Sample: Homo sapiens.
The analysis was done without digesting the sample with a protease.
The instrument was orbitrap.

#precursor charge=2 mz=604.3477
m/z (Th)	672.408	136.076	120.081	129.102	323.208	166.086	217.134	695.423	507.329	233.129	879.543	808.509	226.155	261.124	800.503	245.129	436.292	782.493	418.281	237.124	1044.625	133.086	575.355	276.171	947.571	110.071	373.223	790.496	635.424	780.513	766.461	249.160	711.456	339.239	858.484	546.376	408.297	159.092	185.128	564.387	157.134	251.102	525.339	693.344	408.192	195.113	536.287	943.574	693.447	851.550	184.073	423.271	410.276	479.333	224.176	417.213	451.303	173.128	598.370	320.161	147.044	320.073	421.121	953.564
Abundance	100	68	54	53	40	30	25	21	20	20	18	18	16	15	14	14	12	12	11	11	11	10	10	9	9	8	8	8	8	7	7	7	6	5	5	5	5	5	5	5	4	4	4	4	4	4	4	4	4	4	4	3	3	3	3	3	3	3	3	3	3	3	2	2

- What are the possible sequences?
  YPFKPPKIAF (almost certain)

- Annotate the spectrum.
  120.081 is F immonium | 136.076 is Y immonium | 157.134 is internal IA-CO | 166.086 is y1 | 185.128 is internal IA | 195.113 is internal PP | 217.134 is internal PF-CO | 226.155 is internal KP | 233.129 is a2 | 237.124 is y2 | 245.129 is internal PF | 261.124 is b2 | 276.171 is internal FK | 323.208 is internal KPP | 339.239 is internal PKI | 373.223 is internal PFK | 408.192 is b3 | 410.276 is internal PKIA | 436.292 is internal PPKI | 451.303 is internal KPPK | 507.329 is internal PPKIA | 536.287 is b4 | 575.355 is y5 | 672.408 is y6 | 695.423 is internal PFKPPK | 800.503 is y7 | 858.484 is b7 | 947.571 is y8 | 953.564 is b8-H2O | 1044.625 is y9

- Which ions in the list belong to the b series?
  b2, b3, b4 and b7.

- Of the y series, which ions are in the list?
  y1, y2, y5, y6, y7, y8 and y9.

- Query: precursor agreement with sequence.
  Taking 604.3473 as the calculated m/z, the error equals +0.6 ppm.